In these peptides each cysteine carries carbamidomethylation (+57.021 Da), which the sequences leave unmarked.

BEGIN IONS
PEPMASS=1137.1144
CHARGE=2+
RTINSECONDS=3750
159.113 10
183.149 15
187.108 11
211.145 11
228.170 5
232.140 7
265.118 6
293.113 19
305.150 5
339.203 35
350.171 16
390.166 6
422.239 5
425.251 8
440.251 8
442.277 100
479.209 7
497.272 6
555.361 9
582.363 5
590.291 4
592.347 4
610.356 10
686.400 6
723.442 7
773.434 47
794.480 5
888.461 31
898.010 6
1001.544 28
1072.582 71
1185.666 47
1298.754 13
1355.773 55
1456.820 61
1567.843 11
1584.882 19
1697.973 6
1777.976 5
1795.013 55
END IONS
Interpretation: SVYEPLQTGLIAIDSMIPIGR [0.99]
Calculated mass: 2272.2137 Da; Mass error: +0.2 ppm; Taxon: Arabidopsis thaliana; Residues whose order the peaks leave open: S1-V2, P18-I19, G20-R21
Peak assignments: a2+ (159.113); PL-CO internal (183.149); b2+ (187.108); PL internal (211.145); y2+ (232.140); YE-CO internal (265.118); YE internal (293.113); PLQ internal (339.203); b3+ (350.171); YEP internal (390.166); y4-NH3+ (425.251); PLQT internal (440.251); y4+ (442.277); b4+ (479.209); PLQTG internal (497.272); y5+ (555.361); PLQTGL internal (610.356); y6+ (686.400); y7+ (773.434); y8+ (888.461); y17++ (898.010); y9+ (1001.544); y10+ (1072.582); y11+ (1185.666); y12+ (1298.754); y13+ (1355.773); y14+ (1456.820); y15-NH3+ (1567.843); y15+ (1584.882); y16+ (1697.973); y17-NH3+ (1777.976); y17+ (1795.013)

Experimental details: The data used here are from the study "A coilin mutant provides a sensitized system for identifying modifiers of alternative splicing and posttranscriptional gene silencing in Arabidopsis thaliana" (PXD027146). Sample species: Arabidopsis thaliana. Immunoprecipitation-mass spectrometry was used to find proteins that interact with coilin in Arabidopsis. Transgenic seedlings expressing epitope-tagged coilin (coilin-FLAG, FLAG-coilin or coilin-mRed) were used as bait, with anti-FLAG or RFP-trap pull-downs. Experimental condition: strain: Col-0; material: seedlings; time: 2 weeks old. Proteins were proteolysed with trypsin. The spectra come from Q Exactive, and fragmentation was by HCD.